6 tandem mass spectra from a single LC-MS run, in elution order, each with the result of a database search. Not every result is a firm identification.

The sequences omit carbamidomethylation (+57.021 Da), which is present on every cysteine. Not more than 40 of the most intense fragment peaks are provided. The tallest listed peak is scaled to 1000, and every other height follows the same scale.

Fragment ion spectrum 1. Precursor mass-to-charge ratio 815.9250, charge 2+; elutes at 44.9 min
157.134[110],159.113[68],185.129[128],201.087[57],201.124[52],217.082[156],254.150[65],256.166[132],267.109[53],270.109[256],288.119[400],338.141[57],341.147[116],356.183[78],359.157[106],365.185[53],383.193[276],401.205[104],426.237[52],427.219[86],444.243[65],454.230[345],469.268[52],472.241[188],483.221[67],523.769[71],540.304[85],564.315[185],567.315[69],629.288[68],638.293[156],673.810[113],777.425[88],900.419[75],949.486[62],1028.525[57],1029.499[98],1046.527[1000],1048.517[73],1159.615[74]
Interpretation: ALSEALPGDNVGFNVK
Confidence: 90%
Modifications: none; Monoisotopic mass: 1629.8362 Da; Explained intensity: 72%; Order not shown by the fragments: A1-L2, S3-E4, P7-D9, N10-V11, G12-K16
Assigned peaks: a2 (157.134), b2 (185.129), internal EA (201.087), internal LS (201.124), internal SE (217.082), b3-H2O (254.150), internal PGD (270.109), internal SEA (288.119), b4-H2O (383.193), b4 (401.205), a5 (444.243), b5-H2O (454.230), b5 (472.241), internal PGDNV (483.221), y10++ (523.769), y5 (564.315), b6-H2O (567.315), y7 (777.425), y10-H2O (1028.525), y10-NH3 (1029.499), y10 (1046.527), y11 (1159.615)

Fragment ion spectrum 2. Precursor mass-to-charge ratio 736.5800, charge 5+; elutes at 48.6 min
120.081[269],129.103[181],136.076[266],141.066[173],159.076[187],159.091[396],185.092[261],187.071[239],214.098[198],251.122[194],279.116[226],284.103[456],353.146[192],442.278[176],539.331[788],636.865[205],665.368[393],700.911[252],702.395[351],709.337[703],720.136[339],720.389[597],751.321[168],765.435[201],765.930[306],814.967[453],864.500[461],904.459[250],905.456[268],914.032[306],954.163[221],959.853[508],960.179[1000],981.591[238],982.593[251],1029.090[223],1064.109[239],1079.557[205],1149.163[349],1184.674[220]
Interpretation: ETTLWNPGCDHAGIATQVVVEKKLWREQGLSR
Confidence: 90%
Modifications: only the fixed ones; Monoisotopic mass: 3677.8736 Da; Explained intensity: 26%; Order not shown by the fragments: E1-H11, G13-I14, A15-Q17, K23-R32
Assigned peaks: imm W (159.091), y10++ (636.865), y11++ (700.911), y12++ (765.435), y12++ M+1 (765.930), y13++ (814.967), y14++ (864.500), y15++ (914.032), y18++ (1064.109), y20++ (1149.163), y21++ (1184.674)

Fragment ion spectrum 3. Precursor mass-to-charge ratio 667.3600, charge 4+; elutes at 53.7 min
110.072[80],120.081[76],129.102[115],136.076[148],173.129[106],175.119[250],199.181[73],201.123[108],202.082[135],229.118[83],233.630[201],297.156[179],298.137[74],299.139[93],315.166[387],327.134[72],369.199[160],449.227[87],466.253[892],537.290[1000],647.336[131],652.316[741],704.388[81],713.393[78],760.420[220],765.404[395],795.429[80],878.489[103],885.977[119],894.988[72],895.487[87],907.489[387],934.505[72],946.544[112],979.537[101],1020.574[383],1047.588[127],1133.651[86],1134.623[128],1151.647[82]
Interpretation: (ac)-ISLWKFETSKYYVTIIDAPGHR
Confidence: 90%
Modifications: acetylation on the N-terminus; Monoisotopic mass: 2665.3904 Da; Explained intensity: 59%; Order not shown by the fragments: I1-V13, G20-H21
Assigned peaks: imm H (110.072), imm F (120.081), imm Y (136.076), internal SL-CO (173.129), y1 (175.119), internal SL (201.123), internal ID (229.118), y4++ (233.630), internal YY-CO (299.139), internal YY (327.134), y3 (369.199), y4-NH3 (449.227), y4 (466.253), y5 (537.290), y6 (652.316), y7 (765.404), y8 (878.489), y9 (979.537)

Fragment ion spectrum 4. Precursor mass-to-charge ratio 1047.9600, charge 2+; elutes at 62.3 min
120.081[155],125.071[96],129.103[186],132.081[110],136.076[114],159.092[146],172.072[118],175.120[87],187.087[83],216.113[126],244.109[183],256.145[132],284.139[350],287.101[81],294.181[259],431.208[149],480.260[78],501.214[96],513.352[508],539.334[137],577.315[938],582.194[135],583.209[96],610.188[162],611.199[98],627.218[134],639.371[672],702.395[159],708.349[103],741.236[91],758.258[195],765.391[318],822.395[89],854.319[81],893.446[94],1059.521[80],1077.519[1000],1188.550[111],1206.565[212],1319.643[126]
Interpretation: GWNGDNMLEPSANMPWFK isolated at M+1
Confidence: 40%
Other possibilities: GWN(deam)GDNMLEPSANMPWFK, probability 35%; GWNGDN(deam)MLEPSANMPWFK, probability 15%
Assigned peaks (best match): imm F (120.081), y1-H2O (129.103), imm W (159.092), internal NG (172.072), a2 (216.113), b2 (244.109), internal PW-CO (256.145), internal PW (284.139), internal NGD (287.101), y2 (294.181), internal PWF (431.208), y3 (480.260), internal PSANM (501.214), y4 (577.315), b6-NH3 (627.218), y5 (708.349), b7-NH3 (758.258), y6 (822.395), y7 (893.446), y9-H2O (1059.521), y9 (1077.519), y10-H2O (1188.550), y10 (1206.565), y11 (1319.643)

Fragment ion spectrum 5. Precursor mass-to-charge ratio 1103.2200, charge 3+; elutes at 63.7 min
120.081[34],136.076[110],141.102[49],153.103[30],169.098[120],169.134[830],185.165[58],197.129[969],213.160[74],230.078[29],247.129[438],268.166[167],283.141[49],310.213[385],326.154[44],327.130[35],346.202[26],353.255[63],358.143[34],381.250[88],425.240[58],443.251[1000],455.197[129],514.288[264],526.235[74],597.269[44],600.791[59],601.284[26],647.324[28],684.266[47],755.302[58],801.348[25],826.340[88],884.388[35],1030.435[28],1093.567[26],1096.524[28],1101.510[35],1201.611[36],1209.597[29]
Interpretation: NDPPMEAAGFTAQVIILNHPGQISAGYAPVLD isolated at M+1
Confidence: 85%
Other possibilities: none of these, probability 15%
Modifications: none; Monoisotopic mass: 3305.6391 Da; Explained intensity: 56%; Order not shown by the fragments: N1-D2, P4-E6, G9-F10, T11-Y27, L31-D32
Assigned peaks: imm F (120.081), imm Y (136.076), b2 (230.078), y2 (247.129), internal APV (268.166), internal PGQ (283.141), internal PVL (310.213), internal PPM (326.154), b3 (327.130), y3 (346.202), internal PME (358.143), internal APVL (381.250), y4-H2O (425.240), y4 (443.251), internal PPME (455.197), y5 (514.288), internal PPMEA (526.235), internal PPMEAA (597.269), b6 (684.266), b7 (755.302), b8 (826.340), b10 (1030.435)

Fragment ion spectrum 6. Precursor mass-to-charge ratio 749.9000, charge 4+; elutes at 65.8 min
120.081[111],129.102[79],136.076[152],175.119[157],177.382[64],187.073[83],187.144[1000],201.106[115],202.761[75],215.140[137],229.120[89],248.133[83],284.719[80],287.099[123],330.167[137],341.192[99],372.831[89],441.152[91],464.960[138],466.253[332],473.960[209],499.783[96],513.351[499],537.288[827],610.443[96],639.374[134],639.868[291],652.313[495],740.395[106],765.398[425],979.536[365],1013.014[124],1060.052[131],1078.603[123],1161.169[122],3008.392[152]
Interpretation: TIDISLWK(carb)FETSKYYVTIIDAPGHR
Confidence: 30%
Other possibilities: TIDISLWKFETSK(carb)YYVTIIDAPGHR, probability 30%; (carb)-TIDISLWKFETSKYYVTIIDAPGHR, probability 30%
Too few site-determining ions to place the modification firmly.
Assigned peaks (best match): imm F (120.081), imm Y (136.076), y1 (175.119), internal DA (187.073), a2 (187.144), b2 (215.140), internal ID (229.120), b3 (330.167), y4 (466.253), y5 (537.288), y6 (652.313), y7 (765.398), y9 (979.536), b17++ (1060.052), y10 (1078.603)

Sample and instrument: This sample is of Homo sapiens origin. These are HCD spectra.